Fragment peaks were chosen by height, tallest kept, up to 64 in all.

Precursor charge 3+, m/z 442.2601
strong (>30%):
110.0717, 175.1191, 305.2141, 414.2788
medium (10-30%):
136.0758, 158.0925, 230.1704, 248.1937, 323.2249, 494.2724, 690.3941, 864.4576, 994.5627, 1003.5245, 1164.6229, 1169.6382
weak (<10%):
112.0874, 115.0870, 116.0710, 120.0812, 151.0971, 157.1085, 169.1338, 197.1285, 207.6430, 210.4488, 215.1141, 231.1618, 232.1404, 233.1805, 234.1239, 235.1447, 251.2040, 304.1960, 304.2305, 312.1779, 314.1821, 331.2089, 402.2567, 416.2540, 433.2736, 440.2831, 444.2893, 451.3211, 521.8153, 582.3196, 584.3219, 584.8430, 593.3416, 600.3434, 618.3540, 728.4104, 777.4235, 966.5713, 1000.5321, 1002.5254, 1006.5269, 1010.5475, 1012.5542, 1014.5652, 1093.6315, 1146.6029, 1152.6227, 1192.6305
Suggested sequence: (+304.21)-RSSPVYVGR (99%)
Mods: a TMTpro tag on the N-terminus; Mass error: +0.1 ppm; Explained intensity: 39%; Backbone bonds with an ion: 8 of 8; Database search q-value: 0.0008; From protein: Protein-glutamine gamma-glutamyltransferase 2 (TGM2, P21980); Position in protein: 214-222; Protein's organism: Homo sapiens; Observed mass: 1323.758 Da
Fragment annotation:
immonium R-NH3 112.0874
immonium Y 136.0758
y1-H2O 157.1085
y1-NH3 158.0925
y1 175.1191
y2-NH3 215.1141
b1^2 231.1618
y2 232.1404
intact tag 305.2141
y3-NH3 314.1821
y3 331.2089
b5^2 416.2540
y4 494.2724
y5 593.3416
b3-NH3 618.3540
y6 690.3941
y7 777.4235
y8 864.4576
a6 966.5713
b6 994.5627
b7 1093.6315

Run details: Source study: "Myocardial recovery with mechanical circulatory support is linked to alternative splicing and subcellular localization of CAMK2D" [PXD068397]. The biological source of the sample is Homo sapiens. Proteins were subjected to digestion with trypsin. These spectra were measured on Q Exactive HF-X. The peak lists were processed by MaxQuant, which moves fragments of known charge to their 1+ m/z.